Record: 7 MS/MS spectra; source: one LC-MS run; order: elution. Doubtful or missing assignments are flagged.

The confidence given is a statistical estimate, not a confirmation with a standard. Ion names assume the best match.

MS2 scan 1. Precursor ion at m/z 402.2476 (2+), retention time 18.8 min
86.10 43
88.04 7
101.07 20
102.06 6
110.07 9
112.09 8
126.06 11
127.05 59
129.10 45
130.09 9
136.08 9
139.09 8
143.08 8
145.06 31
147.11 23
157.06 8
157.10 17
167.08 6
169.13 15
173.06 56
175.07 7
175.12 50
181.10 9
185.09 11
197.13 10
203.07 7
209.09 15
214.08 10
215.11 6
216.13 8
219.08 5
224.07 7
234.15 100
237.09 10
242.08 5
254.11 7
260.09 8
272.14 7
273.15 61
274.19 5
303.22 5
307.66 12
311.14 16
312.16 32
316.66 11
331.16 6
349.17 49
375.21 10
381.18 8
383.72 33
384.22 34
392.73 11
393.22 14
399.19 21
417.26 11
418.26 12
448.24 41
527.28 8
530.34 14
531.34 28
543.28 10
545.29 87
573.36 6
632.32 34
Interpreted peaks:
175.12 → y1
303.22 → y2
417.26 → y3
530.34 → y4
145.06 → b2
127.05 → b2-H2O
86.10 → imm L/I
112.09 → imm R-NH3
531.34 → y4 isotope
Plausible peptides: {"SGKINKR with an M+1 precursor": "probable, 90%"}
Intensity explained: 20% | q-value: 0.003

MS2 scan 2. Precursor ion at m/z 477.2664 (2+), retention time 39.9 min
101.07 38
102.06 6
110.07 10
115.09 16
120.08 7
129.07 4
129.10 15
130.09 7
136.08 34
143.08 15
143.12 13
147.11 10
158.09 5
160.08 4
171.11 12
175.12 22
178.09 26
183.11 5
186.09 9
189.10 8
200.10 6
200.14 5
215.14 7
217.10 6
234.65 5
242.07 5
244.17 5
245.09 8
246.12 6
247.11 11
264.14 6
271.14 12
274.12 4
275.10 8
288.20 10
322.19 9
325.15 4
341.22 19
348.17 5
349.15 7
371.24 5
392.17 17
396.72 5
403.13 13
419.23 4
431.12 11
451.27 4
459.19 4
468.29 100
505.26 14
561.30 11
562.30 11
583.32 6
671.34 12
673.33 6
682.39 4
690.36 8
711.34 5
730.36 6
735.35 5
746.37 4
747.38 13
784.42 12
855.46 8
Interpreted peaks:
175.12 → y1
371.24 → y3
468.29 → y4
234.65 → y4^2+
583.32 → y5
682.39 → y6
143.08 → b2
271.14 → b3
158.09 → y1-NH3
451.27 → y4-NH3
396.72 → y7-H2O^2+
115.09 → a2
101.07 → imm Q
Plausible peptides: {"AAQVDPPVR with an M+1 precursor": "confident, 99%"}
Intensity explained: 34% | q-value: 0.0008

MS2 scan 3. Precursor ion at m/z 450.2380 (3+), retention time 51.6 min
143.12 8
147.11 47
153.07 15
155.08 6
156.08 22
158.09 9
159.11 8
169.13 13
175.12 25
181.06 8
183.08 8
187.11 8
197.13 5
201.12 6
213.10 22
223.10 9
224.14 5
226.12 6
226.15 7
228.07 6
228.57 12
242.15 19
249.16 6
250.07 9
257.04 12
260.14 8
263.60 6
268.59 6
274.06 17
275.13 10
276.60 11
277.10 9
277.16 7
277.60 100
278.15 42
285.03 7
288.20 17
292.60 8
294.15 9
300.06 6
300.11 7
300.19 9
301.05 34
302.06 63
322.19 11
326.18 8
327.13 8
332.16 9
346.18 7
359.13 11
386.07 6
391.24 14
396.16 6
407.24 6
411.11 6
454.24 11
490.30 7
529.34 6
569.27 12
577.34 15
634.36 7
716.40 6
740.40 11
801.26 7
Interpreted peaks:
156.08 → y1
213.10 → y2
326.18 → y3
454.24 → b4
569.27 → b5
226.12 → b2-NH3
322.19 → b3-H2O
Plausible peptides: {"NKPNDVNLGAIGH": "likely, 70%", "other": "unlikely, 30%"}

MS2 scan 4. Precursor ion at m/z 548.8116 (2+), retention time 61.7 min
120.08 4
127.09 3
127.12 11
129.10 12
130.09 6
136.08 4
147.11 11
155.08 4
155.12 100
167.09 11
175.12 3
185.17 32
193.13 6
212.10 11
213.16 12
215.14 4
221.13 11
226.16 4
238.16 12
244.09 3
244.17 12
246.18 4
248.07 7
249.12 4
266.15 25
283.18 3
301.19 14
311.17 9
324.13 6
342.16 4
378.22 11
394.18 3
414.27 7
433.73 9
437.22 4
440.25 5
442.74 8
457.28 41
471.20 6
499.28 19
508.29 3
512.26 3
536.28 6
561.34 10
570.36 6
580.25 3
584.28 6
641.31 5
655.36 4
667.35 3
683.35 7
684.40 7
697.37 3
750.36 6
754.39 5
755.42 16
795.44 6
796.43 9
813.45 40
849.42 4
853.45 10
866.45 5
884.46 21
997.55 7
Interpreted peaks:
147.11 → y1
244.17 → y2
301.19 → y3
414.27 → y4
561.34 → y5
755.42 → y6
378.22 → y6^2+
884.46 → y7
442.74 → y7^2+
997.55 → y8
499.28 → y8^2+
213.16 → b2
536.28 → b4
683.35 → b5
796.43 → b6
853.45 → b7
129.10 → y1-H2O
130.09 → y1-NH3
226.16 → y2-H2O
283.18 → y3-H2O
866.45 → y7-H2O
433.73 → y7-H2O^2+
185.17 → a2
508.29 → a4
655.36 → a5
471.20 → internal EH[+57.0215]F
512.26 → internal H[+57.0215]FLG
584.28 → internal LEH[+57.0215]F
120.08 → imm F
Plausible peptides: {"VLEH[+57.0215]FLGPK": "likely, 75%", "other": "unlikely, 25%"}

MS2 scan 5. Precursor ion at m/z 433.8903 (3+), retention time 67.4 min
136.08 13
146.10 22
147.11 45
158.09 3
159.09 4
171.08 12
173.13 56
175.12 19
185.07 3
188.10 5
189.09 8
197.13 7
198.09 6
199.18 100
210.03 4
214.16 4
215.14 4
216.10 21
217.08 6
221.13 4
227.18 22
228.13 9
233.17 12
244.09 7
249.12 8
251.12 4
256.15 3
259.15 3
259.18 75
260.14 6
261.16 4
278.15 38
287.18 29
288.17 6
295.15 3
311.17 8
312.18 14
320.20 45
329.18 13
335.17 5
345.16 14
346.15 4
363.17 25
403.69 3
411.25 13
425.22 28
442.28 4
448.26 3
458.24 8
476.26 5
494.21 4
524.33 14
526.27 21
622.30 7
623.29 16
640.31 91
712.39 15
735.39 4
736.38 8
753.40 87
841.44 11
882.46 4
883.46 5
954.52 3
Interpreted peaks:
175.12 → y1
312.18 → y2
411.25 → y3
524.33 → y4
712.39 → y6
841.44 → y7
954.52 → y8
217.08 → b2
158.09 → y1-NH3
295.15 → y2-NH3
189.09 → a2
Plausible peptides: {"TDQLEGMLVHR with an M+1 precursor": "probable, 90%"}
Intensity explained: 10% | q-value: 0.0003

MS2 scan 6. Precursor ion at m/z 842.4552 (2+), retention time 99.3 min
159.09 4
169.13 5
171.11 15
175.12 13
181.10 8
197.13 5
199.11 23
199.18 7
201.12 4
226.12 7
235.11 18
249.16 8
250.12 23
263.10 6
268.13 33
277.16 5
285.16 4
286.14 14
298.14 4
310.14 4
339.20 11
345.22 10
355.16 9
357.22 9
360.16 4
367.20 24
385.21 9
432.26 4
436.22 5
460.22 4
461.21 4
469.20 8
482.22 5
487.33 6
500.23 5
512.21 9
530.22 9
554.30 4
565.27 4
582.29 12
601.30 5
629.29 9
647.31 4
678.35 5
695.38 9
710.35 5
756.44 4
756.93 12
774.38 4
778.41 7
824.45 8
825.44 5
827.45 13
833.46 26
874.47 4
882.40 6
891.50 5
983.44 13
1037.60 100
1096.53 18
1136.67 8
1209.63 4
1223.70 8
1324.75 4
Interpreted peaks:
487.33 → y4
1037.60 → y9
1136.67 → y10
1223.70 → y11
1324.75 → y12
263.10 → b2
360.16 → b3
461.21 → b4
824.45 → y7-NH3
530.22 → b5-H2O
629.29 → b6-H2O
235.11 → a2
833.46 → parent-H2O^2+
268.13 → internal PTS-H2O
286.14 → internal PTS
355.16 → internal PQE
385.21 → internal PTSV
469.20 → internal PQEN
582.29 → internal PQENL
695.38 → internal PQENLI
Plausible peptides: {"DFPTSVPVPQENLIK": "probable, 90%"}
Precursor error: +4.7 ppm | Intensity explained: 47% | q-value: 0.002 | Termini: one end was not made by the enzyme

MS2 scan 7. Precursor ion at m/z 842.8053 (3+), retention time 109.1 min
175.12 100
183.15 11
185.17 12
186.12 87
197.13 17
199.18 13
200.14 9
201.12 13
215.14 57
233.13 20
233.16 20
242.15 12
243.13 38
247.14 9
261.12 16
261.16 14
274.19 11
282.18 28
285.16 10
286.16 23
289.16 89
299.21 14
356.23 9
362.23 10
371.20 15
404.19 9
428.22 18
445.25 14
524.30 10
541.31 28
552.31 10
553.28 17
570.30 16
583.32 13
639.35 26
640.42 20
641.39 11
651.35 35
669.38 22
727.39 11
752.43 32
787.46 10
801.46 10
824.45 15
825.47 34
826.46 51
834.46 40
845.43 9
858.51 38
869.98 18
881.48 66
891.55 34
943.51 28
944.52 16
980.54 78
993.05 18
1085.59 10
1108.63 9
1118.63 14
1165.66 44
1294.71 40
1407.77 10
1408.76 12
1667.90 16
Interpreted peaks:
175.12 → y1
552.31 → y4
639.35 → y5
752.43 → y6
881.48 → y7
980.54 → y8
1108.63 → y9
1165.66 → y10
1294.71 → y11
1407.77 → y12
1667.90 → y14
834.46 → y14^2+
869.98 → y15^2+
943.51 → y16^2+
993.05 → y17^2+
243.13 → b2
641.39 → b5
944.52 → b16^2+
524.30 → b4-H2O
215.14 → a2
186.12 → internal GK
201.12 → internal IS
233.13 → internal PY-CO
247.14 → internal VF
261.12 → internal PY
Plausible peptides: {"EILK[+58.0055]VFAPYLEGKVEISTYLR": "possible, 40%", "other": "possible, 60%"}

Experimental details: Organism(s): Bombyx mori. Experimental condition: material: whole animal; time: egg, freshly laid (white); stage: egg. The peptides result from digestion with trypsin. Acquisition: HCD on Orbitrap Exploris 480.